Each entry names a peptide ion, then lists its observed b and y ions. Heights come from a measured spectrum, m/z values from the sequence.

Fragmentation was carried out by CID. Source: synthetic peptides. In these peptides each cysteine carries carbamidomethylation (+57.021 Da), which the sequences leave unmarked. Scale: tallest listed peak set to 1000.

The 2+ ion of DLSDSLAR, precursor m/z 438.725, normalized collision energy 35
175.12 = 20 (y1); 229.12 = 280 (b2)
246.16 = 50 (y2); 281.15 = 30 (y5^2+)
316.15 = 80 (b3); 324.67 = 10 (y6^2+)
359.24 = 40 (y3); 381.21 = 10 (y7^2+)
431.18 = 30 (b4); 446.27 = 60 (y4)
518.21 = 20 (b5); 561.30 = 140 (y5)
631.29 = 30 (b6); 648.33 = 1000 (y6)
702.33 = 20 (b7)

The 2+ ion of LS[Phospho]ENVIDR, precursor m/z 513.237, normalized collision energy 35
175.12 = 250 (y1); 251.65 = 20 (y4^2+)
281.09 = 130 (b2); 290.15 = 340 (y2)
373.20 = 50 (y6^2+); 403.23 = 1000 (y3)
410.13 = 140 (b3); 456.69 = 210 (y7^2+)
502.30 = 350 (y4); 524.18 = 60 (b4)
616.34 = 280 (y5); 623.24 = 220 (b5)
736.33 = 60 (b6); 745.38 = 290 (y6)
851.35 = 150 (b7); 912.38 = 160 (y7)

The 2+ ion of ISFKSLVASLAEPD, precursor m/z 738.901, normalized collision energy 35
231.10 = 250 (y2); 360.14 = 30 (y3)
431.18 = 20 (y4); 476.29 = 10 (b4)
523.82 = 20 (b10^2+); 544.26 = 40 (y5)
559.33 = 60 (b11^2+); 563.32 = 10 (b5)
565.31 = 20 (y11^2+); 623.86 = 70 (b12^2+)
631.29 = 110 (y6); 638.84 = 90 (y12^2+)
672.38 = 180 (b13^2+); 676.40 = 100 (b6)
682.36 = 140 (y13^2+); 702.33 = 200 (y7)
775.47 = 250 (b7); 801.40 = 40 (y8)
846.51 = 160 (b8); 914.48 = 10 (y9)
933.54 = 90 (b9); 1001.51 = 20 (y10)
1046.62 = 120 (b10); 1117.66 = 140 (b11)
1246.70 = 1000 (b12)

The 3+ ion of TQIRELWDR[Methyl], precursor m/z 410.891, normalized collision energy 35
189.13 = 20 (y1); 230.11 = 130 (b2)
245.62 = 10 (y3^2+); 304.16 = 30 (y2)
314.67 = 10 (b5^2+); 371.22 = 80 (b6^2+)
444.74 = 90 (y6^2+); 464.26 = 10 (b7^2+)
490.24 = 130 (y3); 501.28 = 1000 (y7^2+)
565.31 = 100 (y8^2+); 628.34 = 20 (b5)
741.43 = 10 (b6)

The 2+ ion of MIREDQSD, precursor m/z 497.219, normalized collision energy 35
221.08 = 466 (y2); 245.13 = 114 (b2)
323.15 = 23 (b5^2+); 349.14 = 80 (y3)
375.16 = 45 (y6^2+); 387.18 = 136 (b6^2+)
401.23 = 273 (b3); 430.70 = 886 (b7^2+)
431.70 = 57 (y7^2+); 464.16 = 80 (y4)
530.28 = 80 (b4); 593.20 = 91 (y5)
645.30 = 250 (b5); 749.31 = 523 (y6)
773.36 = 1000 (b6); 860.39 = 193 (b7)
862.39 = 102 (y7)

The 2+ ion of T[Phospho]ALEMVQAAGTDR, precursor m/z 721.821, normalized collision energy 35
253.06 = 20 (b2); 290.15 = 60 (y2)
366.14 = 140 (b3); 391.19 = 150 (y3)
409.21 = 20 (y8^2+); 448.22 = 1000 (y4)
474.73 = 70 (y9^2+); 495.19 = 130 (b4)
519.25 = 620 (y5); 539.25 = 30 (y10^2+)
590.29 = 490 (y6); 595.80 = 110 (y11^2+)
626.23 = 100 (b5); 631.31 = 180 (y12^2+)
817.42 = 350 (y8); 853.35 = 70 (b7)
924.39 = 100 (b8); 948.46 = 360 (y9)
995.43 = 110 (b9); 1052.45 = 20 (b10)
1077.50 = 470 (y10); 1153.50 = 30 (b11)
1190.58 = 20 (y11); 1268.52 = 20 (b12)

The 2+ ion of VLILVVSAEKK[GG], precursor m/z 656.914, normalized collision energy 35
213.16 = 100 (b2); 261.16 = 160 (y1)
326.24 = 270 (b3); 389.25 = 170 (y2)
439.33 = 280 (b4); 494.30 = 40 (y8^2+)
518.29 = 300 (y3); 538.40 = 550 (b5)
550.84 = 180 (y9^2+); 589.33 = 500 (y4)
607.38 = 150 (y10^2+); 637.46 = 370 (b6)
676.36 = 880 (y5); 724.50 = 110 (b7)
775.43 = 1000 (y6); 795.53 = 80 (b8)
874.50 = 500 (y7); 924.58 = 150 (b9)
987.58 = 300 (y8); 1052.67 = 50 (b10)
1100.67 = 100 (y9)